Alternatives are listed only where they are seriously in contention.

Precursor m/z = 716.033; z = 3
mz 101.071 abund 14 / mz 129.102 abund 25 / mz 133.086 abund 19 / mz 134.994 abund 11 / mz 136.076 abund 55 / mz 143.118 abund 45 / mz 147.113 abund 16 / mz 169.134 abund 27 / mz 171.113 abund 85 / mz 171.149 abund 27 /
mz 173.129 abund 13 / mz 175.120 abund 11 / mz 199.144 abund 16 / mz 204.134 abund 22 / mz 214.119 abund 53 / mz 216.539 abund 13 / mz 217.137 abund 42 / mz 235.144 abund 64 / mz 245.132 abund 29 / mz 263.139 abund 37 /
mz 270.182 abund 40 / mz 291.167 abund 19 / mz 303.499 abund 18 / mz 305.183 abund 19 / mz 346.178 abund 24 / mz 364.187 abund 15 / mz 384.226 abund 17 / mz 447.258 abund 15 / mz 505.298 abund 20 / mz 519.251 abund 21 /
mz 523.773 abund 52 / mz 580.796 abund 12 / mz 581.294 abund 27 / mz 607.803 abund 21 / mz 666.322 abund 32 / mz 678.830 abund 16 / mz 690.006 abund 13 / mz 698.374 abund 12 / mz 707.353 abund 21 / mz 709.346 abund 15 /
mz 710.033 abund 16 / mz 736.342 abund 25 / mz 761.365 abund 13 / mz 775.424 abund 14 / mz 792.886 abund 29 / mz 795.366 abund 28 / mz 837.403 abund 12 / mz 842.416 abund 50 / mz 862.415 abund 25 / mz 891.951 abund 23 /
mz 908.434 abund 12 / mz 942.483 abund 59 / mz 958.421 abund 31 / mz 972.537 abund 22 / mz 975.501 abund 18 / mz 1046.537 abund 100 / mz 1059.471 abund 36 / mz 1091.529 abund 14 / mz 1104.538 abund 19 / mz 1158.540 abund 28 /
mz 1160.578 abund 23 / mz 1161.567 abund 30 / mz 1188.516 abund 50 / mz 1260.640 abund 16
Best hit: VYTVVLDAGHGGSDSGAIGVSGK (99%)
PTMs: none | Chemical formula: C92H148N26O33 | Monoisotopic mass: 2145.0702 Da | Cleavages seen: 12 of 22 | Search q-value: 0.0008 | Protein match: N-acetylmuramoyl-L-alanine amidase (KB449_11295, A0ABT6TI73) | Position in protein: 335-357 | Neutral mass: 2145.077 Da
Fragment annotation: 129.102: y1-H2O, 136.076: immonium Y, 147.113: y1, 204.134: y2, 235.144: a2, 245.132: b2-H2O, 263.139: b2, 270.182: internal IGV, 291.167: y3, 346.178: b3-H2O, 364.187: b3, 447.258: y5, 678.830: y16 2+, 710.033: precursor-H2O 3+, 736.342: y17 2+, 775.424: y9, 792.886: y18 2+, 842.416: y19 2+, 891.951: y20 2+, 942.483: y21 2+, 1091.529: y13
Another precursor seems to contribute: IC(+57.02)SYAQGFAQMR, 2+, precursor 716.33. Ions: 175.120: y1, 709.346: y6, 837.403: y7, 908.434: y8, 1158.540: y10

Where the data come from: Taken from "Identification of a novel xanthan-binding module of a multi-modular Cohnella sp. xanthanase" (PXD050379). The material is from Cohnella sp. Sample conditions: strain: 56 VKM B-36720; genome: JAZDQE000000000; material: culture supernatant (secretome); extract: in-gel tryptic digest. The proteins were cleaved with trypsin. Spectra from Q Exactive HF, fragmentation method HCD.